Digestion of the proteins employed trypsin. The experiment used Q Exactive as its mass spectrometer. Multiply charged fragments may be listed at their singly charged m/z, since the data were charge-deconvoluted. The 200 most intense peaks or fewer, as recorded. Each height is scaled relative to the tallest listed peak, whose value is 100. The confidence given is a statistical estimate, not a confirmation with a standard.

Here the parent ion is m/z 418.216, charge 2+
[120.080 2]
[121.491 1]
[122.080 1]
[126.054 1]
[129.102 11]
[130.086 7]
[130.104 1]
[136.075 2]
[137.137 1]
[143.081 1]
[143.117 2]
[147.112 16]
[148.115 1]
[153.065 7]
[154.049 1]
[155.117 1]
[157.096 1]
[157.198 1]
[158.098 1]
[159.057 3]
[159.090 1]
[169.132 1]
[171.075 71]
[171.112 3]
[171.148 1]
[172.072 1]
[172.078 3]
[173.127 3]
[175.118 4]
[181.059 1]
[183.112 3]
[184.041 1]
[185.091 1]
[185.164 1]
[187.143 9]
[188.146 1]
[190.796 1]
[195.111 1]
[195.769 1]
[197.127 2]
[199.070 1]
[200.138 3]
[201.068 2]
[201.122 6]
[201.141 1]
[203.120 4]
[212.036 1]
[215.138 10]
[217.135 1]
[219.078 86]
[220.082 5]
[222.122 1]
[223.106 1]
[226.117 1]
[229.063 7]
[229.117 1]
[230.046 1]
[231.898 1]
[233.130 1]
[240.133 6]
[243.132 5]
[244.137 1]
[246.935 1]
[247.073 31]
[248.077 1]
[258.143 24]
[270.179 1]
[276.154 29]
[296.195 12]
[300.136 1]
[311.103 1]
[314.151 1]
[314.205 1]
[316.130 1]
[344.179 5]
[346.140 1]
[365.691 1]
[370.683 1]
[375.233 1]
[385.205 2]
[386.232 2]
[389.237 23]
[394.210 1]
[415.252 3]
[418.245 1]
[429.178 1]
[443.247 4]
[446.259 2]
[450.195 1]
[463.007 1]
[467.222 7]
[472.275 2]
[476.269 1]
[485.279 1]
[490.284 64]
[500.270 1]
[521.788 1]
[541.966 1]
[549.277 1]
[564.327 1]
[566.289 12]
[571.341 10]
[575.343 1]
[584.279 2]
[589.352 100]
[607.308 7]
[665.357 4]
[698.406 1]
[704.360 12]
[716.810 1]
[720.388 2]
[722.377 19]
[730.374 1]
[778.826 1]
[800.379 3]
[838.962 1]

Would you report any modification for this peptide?
Negative.

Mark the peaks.
147.112: y1 +K
276.154: y2 +E
389.237: y3 +L
490.284: y4 +T
589.352: y5 +V
720.388: y6 +M
247.073: b2 +DM
346.140: b3 +V
129.102: y1-H2O
130.086: y1-NH3
258.143: y2-H2O
472.275: y4-H2O
571.341: y5-H2O
229.063: b2-H2O
429.178: b4-H2O
219.078: a2
173.127: VT-CO internal
183.112: VT-H2O internal
187.143: TL-CO internal
197.127: TL-H2O internal
201.122: VT internal
215.138: TL internal
243.132: LE internal
296.195: VTL-H2O internal
314.205: VTL internal
344.179: TLE internal
443.247: VTLE internal
130.104: y1-H2O iso1
148.115: y1 iso1
188.146: TL-CO internal iso1
220.082: a2 iso1
244.137: LE internal iso1
248.077: b2 iso1

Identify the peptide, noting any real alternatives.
{"DMVTLEK": "confident, 99%"}